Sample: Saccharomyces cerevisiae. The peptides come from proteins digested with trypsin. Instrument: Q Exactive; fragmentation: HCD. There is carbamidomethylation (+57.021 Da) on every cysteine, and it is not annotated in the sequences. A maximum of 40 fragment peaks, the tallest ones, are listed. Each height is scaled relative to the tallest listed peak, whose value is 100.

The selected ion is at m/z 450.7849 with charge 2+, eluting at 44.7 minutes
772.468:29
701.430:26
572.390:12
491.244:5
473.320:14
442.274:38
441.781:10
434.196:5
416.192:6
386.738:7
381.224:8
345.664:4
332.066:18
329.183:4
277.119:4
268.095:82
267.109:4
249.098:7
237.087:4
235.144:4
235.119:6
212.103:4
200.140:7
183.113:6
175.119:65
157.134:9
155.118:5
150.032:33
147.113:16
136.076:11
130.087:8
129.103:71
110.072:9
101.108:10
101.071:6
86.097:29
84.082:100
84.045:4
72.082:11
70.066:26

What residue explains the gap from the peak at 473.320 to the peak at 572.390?
The difference is 99.070, which corresponds to valine (V), residue mass 99.068.

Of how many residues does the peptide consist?
Number of residues: 8.

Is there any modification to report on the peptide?
No reportable modification.

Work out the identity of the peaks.
y1 175.119
y4 473.320
y5 572.390
y6 701.430
y7 772.468
y7^2 386.738
b2 200.140
b3 329.183
b2-NH3 183.113
a1 101.108
precursor-H2O^2 441.781
precursor-NH3^2 442.274
V immonium 72.082
E-H2O immonium 84.045
K-NH3 immonium 84.082
L/I immonium 86.097

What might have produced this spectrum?
#1 KAEVGLKR 0.99

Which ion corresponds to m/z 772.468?
Ion: y7. m/z: 772.468. Corresponds to the last 7 residues (AEVGLKR), charge 1+.

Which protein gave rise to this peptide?
Ribosome-associated molecular chaperone SSB2 (SSB2, P40150), residues 597 to 604 (not unique: other genes encoding it, 1).